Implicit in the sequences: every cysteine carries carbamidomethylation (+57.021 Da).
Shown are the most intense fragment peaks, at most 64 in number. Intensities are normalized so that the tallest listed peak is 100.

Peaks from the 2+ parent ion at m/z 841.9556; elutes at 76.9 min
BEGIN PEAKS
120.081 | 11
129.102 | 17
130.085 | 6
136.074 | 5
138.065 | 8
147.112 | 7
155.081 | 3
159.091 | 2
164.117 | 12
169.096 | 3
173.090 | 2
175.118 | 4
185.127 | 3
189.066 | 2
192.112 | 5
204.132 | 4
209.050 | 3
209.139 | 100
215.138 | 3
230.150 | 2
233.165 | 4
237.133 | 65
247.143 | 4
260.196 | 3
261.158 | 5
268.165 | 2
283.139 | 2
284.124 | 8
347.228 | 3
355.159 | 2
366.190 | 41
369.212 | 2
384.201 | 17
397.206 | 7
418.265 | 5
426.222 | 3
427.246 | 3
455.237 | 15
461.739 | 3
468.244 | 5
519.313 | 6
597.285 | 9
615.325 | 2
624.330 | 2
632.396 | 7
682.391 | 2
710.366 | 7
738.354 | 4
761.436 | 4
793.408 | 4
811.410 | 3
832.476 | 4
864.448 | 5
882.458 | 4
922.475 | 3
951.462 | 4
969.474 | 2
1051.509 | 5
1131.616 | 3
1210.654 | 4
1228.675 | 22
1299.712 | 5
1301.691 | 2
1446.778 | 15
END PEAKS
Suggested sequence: HVFAPGELAELTASIK (near certain)
PTMs: none
Molecular formula: C77H123N19O23
Calculated mass: 1681.9039 Da
Mass error: -4.3 ppm
Intensity explained: 81%
Bond coverage: 13 of 15
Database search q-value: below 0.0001
Organism: Nitrospira moscoviensis
Precursor neutral mass: 1681.897 Da
Residues whose order the peaks leave open: H1-V2, G6-E7
Interpreted peaks:
120.081	imm(F)
129.102	y1-H2O
130.085	y1-NH3
147.112	y1
155.081	internal PG
169.096	internal AP
173.090	internal TA
185.127	internal LA
209.139	a2
215.138	internal LT
237.133	b2
247.143	internal VF
260.196	y2
284.124	internal PGE
347.228	y3
355.159	internal APGE
366.190	b3-H2O
384.201	b3
397.206	internal PGEL
418.265	y4
426.222	b8^2
427.246	a4
455.237	b4
461.739	b9^2
468.244	internal PGELA
519.313	y5
597.285	internal PGELAE
632.396	y6
738.354	b7
761.436	y7
832.476	y8
922.475	b9
1051.509	b10
1131.616	y11
1210.654	y12-H2O
1228.675	y12
1299.712	y13
1446.778	y14

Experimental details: Organism: Nitrospira moscoviensis. Conditions of this sample: run type: fraction series; strain: M-1; genome: NZ_CP011801.1; material: cells; medium: NOB mineral salts medium with nitrite; setting: membrane bioreactor, steady state; extract: soluble protein fraction, high pH reversed-phase fractionated; fraction: high pH fraction 6. Digestion of the proteins employed trypsin. Spectra were acquired on Q Exactive.